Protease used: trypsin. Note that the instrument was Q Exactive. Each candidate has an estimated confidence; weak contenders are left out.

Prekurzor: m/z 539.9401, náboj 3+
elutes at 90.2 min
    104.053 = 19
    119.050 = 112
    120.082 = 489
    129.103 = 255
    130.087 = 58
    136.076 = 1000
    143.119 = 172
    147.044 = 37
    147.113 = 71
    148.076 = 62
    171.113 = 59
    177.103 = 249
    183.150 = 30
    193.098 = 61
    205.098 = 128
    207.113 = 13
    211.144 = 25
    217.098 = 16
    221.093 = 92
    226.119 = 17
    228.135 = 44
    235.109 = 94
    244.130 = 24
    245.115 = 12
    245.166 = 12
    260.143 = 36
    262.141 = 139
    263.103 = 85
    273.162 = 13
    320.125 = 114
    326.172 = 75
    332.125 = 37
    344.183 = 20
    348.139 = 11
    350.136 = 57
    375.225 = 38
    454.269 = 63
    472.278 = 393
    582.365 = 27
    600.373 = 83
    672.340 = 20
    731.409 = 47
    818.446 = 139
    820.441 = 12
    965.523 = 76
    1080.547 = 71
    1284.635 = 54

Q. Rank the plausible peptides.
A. YGIGFDFSMKPLDK
Confidence: 99%

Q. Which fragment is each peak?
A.
m/z 104.053: Imm-M
m/z 120.082: Imm-F
m/z 129.103: y1-H2O
m/z 130.087: y1-NH3
m/z 136.076: Imm-Y
m/z 143.119: internal GI-CO
m/z 147.113: y1
m/z 171.113: internal GI
m/z 177.103: internal GF-CO
m/z 183.150: internal PL-CO
m/z 193.098: a2
m/z 205.098: internal GF
m/z 207.113: internal FS-CO
m/z 211.144: internal PL
m/z 217.098: internal FS-H2O
m/z 221.093: b2
m/z 228.135: internal GIG
m/z 235.109: internal FS
m/z 244.130: y2-H2O
m/z 245.115: y2-NH3
m/z 260.143: internal MK
m/z 262.141: y2
m/z 263.103: internal FD
m/z 320.125: internal GFD
m/z 326.172: internal PLD
m/z 332.125: internal DFS-H2O
m/z 350.136: internal DFS
m/z 375.225: y3
m/z 454.269: y4-H2O
m/z 472.278: y4
m/z 582.365: y5-H2O
m/z 600.373: y5
m/z 731.409: y6
m/z 818.446: y7
m/z 965.523: y8
m/z 1080.547: y9
m/z 1284.635: y11

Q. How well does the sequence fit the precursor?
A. The computed m/z is 539.9376; the error is therefore +4.7 ppm.

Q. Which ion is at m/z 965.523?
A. At m/z 965.523 the ion is y8, which denotes the last 8 residues (FSMKPLDK), charge 1+.